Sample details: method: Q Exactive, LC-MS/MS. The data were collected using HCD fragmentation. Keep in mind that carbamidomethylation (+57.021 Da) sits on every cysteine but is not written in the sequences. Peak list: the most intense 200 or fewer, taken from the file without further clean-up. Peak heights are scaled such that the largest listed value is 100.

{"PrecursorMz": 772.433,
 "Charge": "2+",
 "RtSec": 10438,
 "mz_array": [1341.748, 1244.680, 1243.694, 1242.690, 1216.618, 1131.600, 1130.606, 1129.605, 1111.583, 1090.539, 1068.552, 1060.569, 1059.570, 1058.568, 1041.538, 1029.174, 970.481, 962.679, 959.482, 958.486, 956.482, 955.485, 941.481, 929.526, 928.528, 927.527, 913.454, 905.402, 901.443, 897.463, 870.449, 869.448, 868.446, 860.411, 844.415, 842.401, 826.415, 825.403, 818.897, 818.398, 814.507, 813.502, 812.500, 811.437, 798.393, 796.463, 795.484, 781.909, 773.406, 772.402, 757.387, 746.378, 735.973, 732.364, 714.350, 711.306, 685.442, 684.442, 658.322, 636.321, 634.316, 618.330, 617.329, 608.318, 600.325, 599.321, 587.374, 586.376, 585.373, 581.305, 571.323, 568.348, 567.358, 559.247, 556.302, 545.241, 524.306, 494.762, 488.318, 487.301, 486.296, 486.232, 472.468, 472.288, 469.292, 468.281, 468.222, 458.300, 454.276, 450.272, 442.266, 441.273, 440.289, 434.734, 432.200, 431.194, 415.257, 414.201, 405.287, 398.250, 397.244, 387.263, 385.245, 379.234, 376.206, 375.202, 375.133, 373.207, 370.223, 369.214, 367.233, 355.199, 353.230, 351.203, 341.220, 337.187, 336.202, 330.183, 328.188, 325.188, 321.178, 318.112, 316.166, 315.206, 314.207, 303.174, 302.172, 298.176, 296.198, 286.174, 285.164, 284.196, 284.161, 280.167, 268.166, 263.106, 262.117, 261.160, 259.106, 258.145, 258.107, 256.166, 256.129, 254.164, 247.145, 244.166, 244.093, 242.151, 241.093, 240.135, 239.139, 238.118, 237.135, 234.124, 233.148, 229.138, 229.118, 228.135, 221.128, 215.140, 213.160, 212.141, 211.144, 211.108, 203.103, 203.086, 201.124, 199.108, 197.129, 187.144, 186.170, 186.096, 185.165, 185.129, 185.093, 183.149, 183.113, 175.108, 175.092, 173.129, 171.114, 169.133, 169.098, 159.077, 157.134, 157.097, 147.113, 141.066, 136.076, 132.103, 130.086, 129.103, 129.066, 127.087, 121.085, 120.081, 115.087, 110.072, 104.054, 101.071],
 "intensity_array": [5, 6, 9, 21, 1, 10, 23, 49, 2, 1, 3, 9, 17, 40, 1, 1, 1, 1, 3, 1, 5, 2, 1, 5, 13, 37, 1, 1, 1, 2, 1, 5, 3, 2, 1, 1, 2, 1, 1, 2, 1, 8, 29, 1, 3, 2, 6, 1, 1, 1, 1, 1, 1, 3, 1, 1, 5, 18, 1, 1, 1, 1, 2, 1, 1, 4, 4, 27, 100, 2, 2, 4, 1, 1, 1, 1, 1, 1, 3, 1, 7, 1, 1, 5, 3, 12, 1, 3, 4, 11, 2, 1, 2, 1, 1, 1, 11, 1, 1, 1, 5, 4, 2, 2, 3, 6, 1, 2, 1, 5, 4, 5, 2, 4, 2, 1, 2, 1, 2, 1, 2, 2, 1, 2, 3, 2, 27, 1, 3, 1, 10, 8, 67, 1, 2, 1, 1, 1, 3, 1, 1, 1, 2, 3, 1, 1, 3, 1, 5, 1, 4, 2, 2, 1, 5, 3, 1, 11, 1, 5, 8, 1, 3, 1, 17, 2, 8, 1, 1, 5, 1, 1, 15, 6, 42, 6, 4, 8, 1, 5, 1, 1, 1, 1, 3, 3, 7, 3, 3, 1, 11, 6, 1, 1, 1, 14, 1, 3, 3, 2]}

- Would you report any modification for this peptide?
  No.

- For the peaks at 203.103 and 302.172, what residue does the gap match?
  The residue mass of valine (V) is 99.068, which matches the gap of 99.069.

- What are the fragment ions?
  y1 +I at 132.103; y2 +T at 233.148; y4 +RV at 488.318; y5 +P at 585.373; y6 +V at 684.442; y7 +Q at 812.500; y8 +D at 927.527; y9 +M at 1058.568; y10 +A at 1129.605; y11 +L at 1242.690; y12 +V at 1341.748; b2 +TT at 203.103; b3 +V at 302.172; b4 +L at 415.257; b5 +A at 486.296; b6 +M at 617.329; b7 +D at 732.364; b8 +Q at 860.411; b9 +V at 959.482; y2-H2O at 215.140; y3-H2O at 314.207; y5-H2O at 567.358; y5-NH3 at 568.348; y7-NH3 at 795.484; y9-NH3 at 1041.538; y10-H2O at 1111.583; y10-H2O++ at 556.302; b2-H2O at 185.093; b3-H2O at 284.161; b4-H2O at 397.244; b5-H2O at 468.281; b6-H2O at 599.321; b7-H2O at 714.350; b8-H2O at 842.401; b9-H2O at 941.481; a2 at 175.108; a4 at 387.263; a5 at 458.300; int LA-CO at 157.134; int VP-CO at 169.133; int TV-CO at 173.129; int AM-CO at 175.092; int TV-H2O at 183.113; int LA at 185.129; int VL-CO at 185.165; int VP at 197.129; int TV at 201.124; int AM at 203.086; int VL at 213.160; int QV at 228.135; int DQ at 244.093; int PR at 254.164; int VLA at 284.196; int AMD at 318.112; int QVP at 325.188; int VPR at 353.230; int MDQ at 375.133; int TVLA at 385.245; int LAMD at 431.194; int PRVT at 454.276; Imm-Q at 101.071; Imm-M at 104.054; b2-H2O isotope at 186.096; int VL-CO isotope at 186.170; int QV isotope at 229.138; b3-H2O isotope at 285.164; b3 isotope at 303.174; b4-H2O isotope at 398.250; b5 isotope at 487.301; y5 isotope at 586.376; y5 2nd isotope at 587.374; b6-H2O isotope at 600.325; b6 isotope at 618.330; y6 isotope at 685.442; y7 isotope at 813.502; y7 2nd isotope at 814.507; y8 isotope at 928.528; y8 2nd isotope at 929.526; y9 isotope at 1059.570; y9 2nd isotope at 1060.569; y10 isotope at 1130.606; y10 2nd isotope at 1131.600; y11 isotope at 1243.694

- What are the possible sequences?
  TTVLAMDQVPRVTI (prob. 0.99)

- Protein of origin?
  NAD(P) transhydrogenase, mitochondrial (NNT, Q13423), residues 172 to 185.

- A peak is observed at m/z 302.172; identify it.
  It is b3 at m/z 302.172: the first 3 residues (TTV), charge 1+.

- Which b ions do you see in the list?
  b2, b3, b4, b5, b6, b7, b8 and b9.